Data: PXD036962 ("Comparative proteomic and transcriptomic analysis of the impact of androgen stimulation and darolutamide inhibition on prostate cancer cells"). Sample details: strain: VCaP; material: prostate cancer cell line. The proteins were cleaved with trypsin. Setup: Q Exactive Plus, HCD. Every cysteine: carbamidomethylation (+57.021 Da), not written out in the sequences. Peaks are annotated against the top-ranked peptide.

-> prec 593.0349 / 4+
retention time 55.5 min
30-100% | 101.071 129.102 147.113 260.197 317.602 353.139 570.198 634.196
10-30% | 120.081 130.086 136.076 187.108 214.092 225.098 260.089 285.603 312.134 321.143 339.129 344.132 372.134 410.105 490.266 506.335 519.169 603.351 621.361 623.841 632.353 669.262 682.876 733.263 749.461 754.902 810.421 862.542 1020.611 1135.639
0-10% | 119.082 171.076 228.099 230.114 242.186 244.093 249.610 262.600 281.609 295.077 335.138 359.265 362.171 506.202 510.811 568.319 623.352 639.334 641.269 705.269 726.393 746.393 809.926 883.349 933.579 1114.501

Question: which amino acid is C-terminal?
The residue is lysine (K).

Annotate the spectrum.
147.11: y1+ +K
260.20: y2+ +L
359.27: y3+ +V
506.34: y4+ +F
621.36: y5+ +D
749.46: y6+ +K
862.54: y7+ +I
933.58: y8+ +A
1020.61: y9+ +S
510.81: y9++
1135.64: y10+ +D
568.32: y10++
632.35: y11++ +Q
682.88: y12++ +T
726.39: y13++ +S
754.90: y14++ +G
225.10: b2+ +SH
372.13: b3+ +M(ox)
519.17: b4+ +M(ox)
260.09: b4++
634.20: b5+ +D
317.60: b5++
733.26: b6+ +V
129.10: y1-H2O+
130.09: y1-NH3+
242.19: y2-H2O+
603.35: y5-H2O+
623.35: y11-H2O++
623.84: y11-NH3++
746.39: y14-NH3++
809.93: y15-H2O++
810.42: y15-NH3++
570.20: b5-CH4SO+
705.27: a6+
230.11: int TQ
244.09: int QD
295.08: int M(ox)M(ox)
362.17: int DFV
410.11: int M(ox)M(ox)D
490.27: int KDFV
101.07: immonium Q
120.08: immonium F

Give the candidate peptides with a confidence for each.
  SHM(ox)M(ox)DVQGSTQDSAIKDFVLK | firm

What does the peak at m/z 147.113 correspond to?
m/z 147.113, ion y1+, the last residue (K), charge 1+.

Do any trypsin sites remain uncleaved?
Missed after K16; count 1.